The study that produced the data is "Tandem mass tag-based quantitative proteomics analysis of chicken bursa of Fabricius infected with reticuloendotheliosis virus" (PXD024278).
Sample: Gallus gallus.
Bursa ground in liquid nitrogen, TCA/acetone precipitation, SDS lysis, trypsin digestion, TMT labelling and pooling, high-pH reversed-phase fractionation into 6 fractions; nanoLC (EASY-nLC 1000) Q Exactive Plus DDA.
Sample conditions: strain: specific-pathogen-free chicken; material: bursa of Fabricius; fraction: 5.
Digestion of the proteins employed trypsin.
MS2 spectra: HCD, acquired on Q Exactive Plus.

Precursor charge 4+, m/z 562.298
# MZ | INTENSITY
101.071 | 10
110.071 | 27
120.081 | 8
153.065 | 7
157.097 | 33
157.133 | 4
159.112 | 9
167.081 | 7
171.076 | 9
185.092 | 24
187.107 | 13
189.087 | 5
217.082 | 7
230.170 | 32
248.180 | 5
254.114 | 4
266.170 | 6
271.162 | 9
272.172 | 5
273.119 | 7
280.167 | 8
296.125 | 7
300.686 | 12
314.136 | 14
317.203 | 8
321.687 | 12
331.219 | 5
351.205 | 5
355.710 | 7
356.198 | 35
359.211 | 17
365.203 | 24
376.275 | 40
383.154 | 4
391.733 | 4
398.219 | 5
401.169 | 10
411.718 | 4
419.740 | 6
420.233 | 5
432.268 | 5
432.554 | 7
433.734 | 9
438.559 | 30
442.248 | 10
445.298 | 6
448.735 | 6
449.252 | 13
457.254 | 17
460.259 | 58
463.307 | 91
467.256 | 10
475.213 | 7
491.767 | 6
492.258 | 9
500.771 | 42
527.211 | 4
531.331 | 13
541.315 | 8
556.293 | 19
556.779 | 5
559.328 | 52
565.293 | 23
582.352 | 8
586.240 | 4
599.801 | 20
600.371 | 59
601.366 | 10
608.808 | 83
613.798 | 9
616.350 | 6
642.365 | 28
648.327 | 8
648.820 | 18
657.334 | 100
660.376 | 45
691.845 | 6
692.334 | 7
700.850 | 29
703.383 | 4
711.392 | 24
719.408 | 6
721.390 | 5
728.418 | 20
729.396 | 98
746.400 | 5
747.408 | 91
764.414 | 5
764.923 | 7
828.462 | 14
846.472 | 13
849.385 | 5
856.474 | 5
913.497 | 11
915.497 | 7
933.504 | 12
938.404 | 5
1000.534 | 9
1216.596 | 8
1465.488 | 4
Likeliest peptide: (tmt)-ETVTSVSPSESGQQHSK(tmt)
ID confidence: 0.99
Close rivals: none close
Bonds covered: 16 of 16
Taxon: Gallus gallus
Annotation: y1 = 376.275, y2 = 463.307, y3 = 600.371, y3++ = 300.686, y4 = 728.418, y5 = 856.474, y6 = 913.497, y6++ = 457.254, y7 = 1000.534, y7++ = 500.771, y8++ = 565.293, y9++ = 608.808, y10++ = 657.334, y10+++ = 438.559, y11++ = 700.850, b1 = 359.211, b2 = 460.259, b3 = 559.328, b4 = 660.376, b5 = 747.408, b6 = 846.472, b7 = 933.504, y2-H2O = 445.298, y3-H2O = 582.352, y4-NH3 = 711.392, y4-H2O++ = 355.710, y4-NH3++ = 356.198, y5-H2O++ = 419.740, y5-NH3++ = 420.233, y7-H2O++ = 491.767, y7-NH3++ = 492.258, y8-H2O++ = 556.293, y8-NH3++ = 556.779, y9-H2O++ = 599.801, y10-H2O++ = 648.327, y10-NH3++ = 648.820, y11-H2O++ = 691.845, y11-NH3++ = 692.334, b2-H2O = 442.248, b3-H2O = 541.315, b4-H2O = 642.365, b5-H2O = 729.396, b6-H2O = 828.462, b7-H2O = 915.497, a1 = 331.219, a2 = 432.268, a3 = 531.331, a5 = 719.408, SP-CO internal = 157.097, SV-CO internal = 159.112, SP-H2O internal = 167.081, TS-H2O internal = 171.076, SP internal = 185.092, SV internal = 187.107, TS internal = 189.087, SE internal = 217.082, SGQ internal = 273.119, PSE-H2O internal = 296.125, PSE internal = 314.136, SPSE internal = 401.169, imm. Q = 101.071, imm. H = 110.071, cleaved tag = 230.170